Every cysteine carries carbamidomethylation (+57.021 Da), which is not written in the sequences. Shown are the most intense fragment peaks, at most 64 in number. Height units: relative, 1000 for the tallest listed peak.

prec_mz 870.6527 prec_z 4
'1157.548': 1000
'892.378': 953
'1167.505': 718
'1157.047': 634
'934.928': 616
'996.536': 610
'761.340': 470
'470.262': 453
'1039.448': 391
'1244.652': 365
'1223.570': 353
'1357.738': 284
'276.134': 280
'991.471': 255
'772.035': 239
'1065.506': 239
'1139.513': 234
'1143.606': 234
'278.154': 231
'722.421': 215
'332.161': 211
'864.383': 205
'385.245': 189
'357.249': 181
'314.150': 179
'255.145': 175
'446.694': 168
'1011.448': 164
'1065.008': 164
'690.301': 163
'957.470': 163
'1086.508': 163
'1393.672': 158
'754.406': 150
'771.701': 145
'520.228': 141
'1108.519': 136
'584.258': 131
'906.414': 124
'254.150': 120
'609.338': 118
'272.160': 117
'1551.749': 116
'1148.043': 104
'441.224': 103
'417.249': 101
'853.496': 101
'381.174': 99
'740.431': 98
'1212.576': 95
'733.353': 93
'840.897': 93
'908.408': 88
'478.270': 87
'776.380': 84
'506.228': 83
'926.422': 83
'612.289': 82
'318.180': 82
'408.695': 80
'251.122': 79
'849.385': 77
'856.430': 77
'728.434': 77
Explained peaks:
1157.548: y21(2+) iso1
892.378: b7
1167.505: b9
1157.047: y21(2+)
934.928: y17(2+)
761.340: b6
1039.448: b8
1223.570: y10
276.134: int FQ
991.471: y18(2+)
772.035: y21(3+) iso1
1065.506: y19(2+) iso1
1139.513: a9
278.154: y2
332.161: int PSF
864.383: a7
314.150: int PSF-H2O
446.694: b7(2+)
1011.448: a8
1065.008: y19(2+)
690.301: b5
957.470: y8
1086.508: y9
1393.672: y12
771.701: y21(3+)
520.228: b8(2+)
1108.519: y20(2+)
584.258: b9(2+)
906.414: y16(2+)
1551.749: y14
1148.043: y21-H2O(2+)
381.174: b6(2+)
840.897: y15(2+)
478.270: y4
776.380: y14(2+)
926.422: y17-NH3(2+)
612.289: y10(2+)
318.180: int FLG
856.430: y7
Peptide call: FRCPEAMFQPSFLGMESAGIHETTYNSIMK
Chance of being right: 0.99
Elemental formula: C153H231N39O46S4; Calculated mass: 3478.5818 Da; Observed mass: 3478.582 Da

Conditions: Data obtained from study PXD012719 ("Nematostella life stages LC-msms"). Origin (species): Nematostella vectensis. The digest was prepared with trypsin. Fragmentation by HCD; spectra measured on Q Exactive.